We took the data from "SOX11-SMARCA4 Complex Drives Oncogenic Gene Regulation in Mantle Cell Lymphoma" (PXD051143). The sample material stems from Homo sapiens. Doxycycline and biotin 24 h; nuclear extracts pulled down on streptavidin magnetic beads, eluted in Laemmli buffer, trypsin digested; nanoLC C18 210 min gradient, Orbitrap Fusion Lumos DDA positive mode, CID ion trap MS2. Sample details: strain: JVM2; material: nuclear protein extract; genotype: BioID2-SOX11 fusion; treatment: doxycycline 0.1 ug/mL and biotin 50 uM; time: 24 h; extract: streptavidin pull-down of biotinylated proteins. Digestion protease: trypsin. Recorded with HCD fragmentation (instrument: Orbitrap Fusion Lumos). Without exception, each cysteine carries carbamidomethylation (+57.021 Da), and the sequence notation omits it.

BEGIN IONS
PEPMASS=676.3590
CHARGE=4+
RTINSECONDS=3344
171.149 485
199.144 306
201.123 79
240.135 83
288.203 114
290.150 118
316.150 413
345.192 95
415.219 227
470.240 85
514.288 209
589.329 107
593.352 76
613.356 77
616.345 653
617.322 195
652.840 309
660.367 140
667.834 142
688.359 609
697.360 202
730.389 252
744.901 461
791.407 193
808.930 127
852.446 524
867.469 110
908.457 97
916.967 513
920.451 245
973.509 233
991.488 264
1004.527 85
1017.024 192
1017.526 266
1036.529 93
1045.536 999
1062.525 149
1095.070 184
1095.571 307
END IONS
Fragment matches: {"y5+": 593.35, "y7+": 867.47, "y8+": 1004.53, "y11++": 617.32, "y12++": 652.84, "y13++": 688.36, "y14++": 744.90, "y15++": 808.93, "y16++": 852.45, "y17++": 916.97, "y18++": 973.51, "y19++": 1017.02, "y20++": 1045.54, "y20+++": 697.36, "y21++": 1095.07, "y21+++": 730.39, "b2+": 199.14, "b5+": 514.29, "b6+": 613.36, "y17-NH3++": 908.46, "y20-H2O++": 1036.53, "a2+": 171.15, "SL internal": 201.12, "SDL internal": 316.15, "VSDL internal": 415.22, "y19++ M+1": 1017.53, "y21++ M+1": 1095.57}
Leading candidate: VVSDLVGSLESQLAASAAHHHHLAPR
Probability: 99%
Other possibilities: none in contention
PTMs: none
Elemental formula: C117H188N38O36
Error: +0.8 ppm
Share of listed intensity explained: 76%
Protein: Transcription initiation factor TFIID subunit 4 (TAF4, O00268)
Residues: 21-46
Precursor neutral mass: 2701.407 Da